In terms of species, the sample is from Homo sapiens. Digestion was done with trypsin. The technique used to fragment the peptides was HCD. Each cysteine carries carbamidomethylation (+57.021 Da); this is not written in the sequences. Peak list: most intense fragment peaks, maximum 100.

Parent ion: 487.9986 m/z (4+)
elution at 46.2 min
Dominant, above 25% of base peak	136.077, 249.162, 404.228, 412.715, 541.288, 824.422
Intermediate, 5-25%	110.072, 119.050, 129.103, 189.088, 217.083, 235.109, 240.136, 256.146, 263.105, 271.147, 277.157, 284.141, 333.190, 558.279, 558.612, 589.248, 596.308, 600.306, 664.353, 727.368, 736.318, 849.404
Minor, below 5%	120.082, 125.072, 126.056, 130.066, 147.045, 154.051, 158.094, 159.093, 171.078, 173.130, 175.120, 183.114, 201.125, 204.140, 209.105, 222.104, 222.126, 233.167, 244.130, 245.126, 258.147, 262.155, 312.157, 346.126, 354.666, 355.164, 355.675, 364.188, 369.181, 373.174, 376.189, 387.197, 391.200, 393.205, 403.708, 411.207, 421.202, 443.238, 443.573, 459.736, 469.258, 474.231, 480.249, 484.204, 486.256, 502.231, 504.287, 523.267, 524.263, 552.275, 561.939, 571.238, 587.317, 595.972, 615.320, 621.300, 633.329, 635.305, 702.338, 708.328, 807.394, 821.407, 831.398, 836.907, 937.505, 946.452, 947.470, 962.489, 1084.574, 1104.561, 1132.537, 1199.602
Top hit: YLSEEKDFLPWHAASR [99%]
Mods: none
Calculated mass: 1947.9479 Da
Precursor error: +8.9 ppm
From protein: Thyrotropin-releasing hormone-degrading ectoenzyme (TRHDE, Q9UKU6)
Residues: 789-804
Taxon: Homo sapiens
Fragment assignments:
y1 175.120
y2 262.155
y3 333.190
y4 404.228
y5 541.288
y5²⁺ 271.147
y6 727.368
y7 824.422
y7²⁺ 412.715
y8 937.505
y8²⁺ 469.258
y9 1084.574
y10 1199.602
y10²⁺ 600.306
y11²⁺ 664.353
y11³⁺ 443.238
y12³⁺ 486.256
y14²⁺ 836.907
y14³⁺ 558.279
y15³⁺ 595.972
b2 277.157
b3 364.188
y1-NH3 158.094
y2-NH3 245.126
y5-NH3 524.263
y6-NH3²⁺ 355.675
y7-NH3 807.394
y7-H2O²⁺ 403.708
a2 249.162
int LS-CO 173.130
int LS-H2O 183.114
int SE-CO 189.088
int LS 201.125
int HA 209.105
int SE 217.083
int DF-CO 235.109
int EK-H2O 240.136
int KD 244.130
int PW-CO 256.146
int EK 258.147
int DF 263.105
int PW 284.141
int SEE 346.126
int EKD-H2O 355.164
int EKD 373.174
int DFL 376.189
int KDF 391.200
int PWH 421.202
int KDFL 504.287
imm H 110.072
imm F 120.082
imm Y 136.077
imm W 159.093
y11³⁺ isotope 443.573
y14³⁺ isotope 558.612
y15³⁺ isotope 596.308